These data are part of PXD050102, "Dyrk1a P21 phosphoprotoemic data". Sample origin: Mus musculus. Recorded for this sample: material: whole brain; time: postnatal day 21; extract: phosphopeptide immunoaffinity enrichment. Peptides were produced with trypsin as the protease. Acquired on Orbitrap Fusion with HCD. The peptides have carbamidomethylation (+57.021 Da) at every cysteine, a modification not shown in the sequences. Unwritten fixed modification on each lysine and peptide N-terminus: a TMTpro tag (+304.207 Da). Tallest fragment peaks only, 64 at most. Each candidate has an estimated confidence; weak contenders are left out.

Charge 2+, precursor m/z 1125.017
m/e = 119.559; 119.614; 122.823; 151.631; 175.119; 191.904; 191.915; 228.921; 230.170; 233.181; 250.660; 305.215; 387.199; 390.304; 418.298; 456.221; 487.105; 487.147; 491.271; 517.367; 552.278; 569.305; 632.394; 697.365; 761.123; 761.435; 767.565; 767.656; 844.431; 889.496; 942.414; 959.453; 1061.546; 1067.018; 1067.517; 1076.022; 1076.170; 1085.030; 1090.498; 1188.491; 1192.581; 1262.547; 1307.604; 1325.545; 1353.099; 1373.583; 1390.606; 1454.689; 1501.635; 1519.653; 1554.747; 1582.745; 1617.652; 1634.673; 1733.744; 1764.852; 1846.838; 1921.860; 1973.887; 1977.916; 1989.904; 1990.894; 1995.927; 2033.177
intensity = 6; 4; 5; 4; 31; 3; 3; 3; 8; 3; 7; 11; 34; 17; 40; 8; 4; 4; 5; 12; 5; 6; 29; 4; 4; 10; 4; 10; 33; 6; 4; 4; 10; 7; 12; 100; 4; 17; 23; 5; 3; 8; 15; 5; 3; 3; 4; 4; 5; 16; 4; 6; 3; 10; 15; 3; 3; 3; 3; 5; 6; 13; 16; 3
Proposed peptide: IVDEQGDMDFQIS(ph)PDR
Match probability: 99%
Next best: nothing close
Modified residues: phosphorylation on S13; Elemental formula: C86[13C]7H147N22[15N]2O36PS; Intensity explained: 72%; Backbone bonds with an ion: 12 of 15; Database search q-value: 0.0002; Source protein: Ankyrin-2 (Ank2, Q8C8R3); Protein positions: 2078-2093; Species: Mus musculus; Measured neutral mass: 2248.019 Da; Order not fixed by the main ion series: G6-D7, I12-S13, P14-D15
Peak annotations: 175.119 (y1), 305.215 (whole tag), 387.199 (y3), 390.304 (a1), 418.298 (b1), 456.221 (y4-H3PO4), 517.367 (b2), 569.305 (y5-H3PO4), 632.394 (b3), 697.365 (y6-H3PO4), 761.435 (b4), 844.431 (y7-H3PO4), 889.496 (b5), 942.414 (y7), 959.453 (y8-H3PO4), 1061.546 (b7), 1076.022 (precursor-H3PO4 2+), 1090.498 (y9-H3PO4), 1188.491 (y9), 1192.581 (b8), 1262.547 (y11-H3PO4), 1307.604 (b9), 1390.606 (y12-H3PO4), 1454.689 (b10), 1519.653 (y13-H3PO4), 1554.747 (a11), 1582.745 (b11), 1617.652 (y13), 1634.673 (y14-H3PO4), 1733.744 (y15-H3PO4), 1764.852 (b13-H3PO4)